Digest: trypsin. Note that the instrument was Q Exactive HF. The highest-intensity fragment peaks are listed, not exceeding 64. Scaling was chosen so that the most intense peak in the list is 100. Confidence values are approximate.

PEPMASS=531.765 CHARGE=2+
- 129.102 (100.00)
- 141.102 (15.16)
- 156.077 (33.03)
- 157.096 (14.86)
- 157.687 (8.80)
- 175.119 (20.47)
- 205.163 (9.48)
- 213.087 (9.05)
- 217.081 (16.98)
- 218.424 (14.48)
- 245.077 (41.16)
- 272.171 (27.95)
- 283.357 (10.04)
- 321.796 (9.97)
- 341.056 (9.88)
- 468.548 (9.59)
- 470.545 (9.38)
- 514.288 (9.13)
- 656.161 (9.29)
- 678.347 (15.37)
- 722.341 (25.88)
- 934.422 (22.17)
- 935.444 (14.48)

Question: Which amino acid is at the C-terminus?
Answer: Arginine (R)

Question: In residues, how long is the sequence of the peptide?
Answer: A total of 9 residues.

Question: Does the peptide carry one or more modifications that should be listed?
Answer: No reportable modification.

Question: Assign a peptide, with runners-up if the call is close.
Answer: KPDSFSEPR
Conf.: high, 99%

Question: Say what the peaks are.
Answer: {"175.119": "y1 +R", "272.171": "y2 +P", "722.341": "y6", "934.422": "y8 +PD"}

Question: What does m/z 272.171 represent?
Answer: The peak at m/z 272.171 belongs to y2, i.e. the last 2 residues (PR), charge 1+.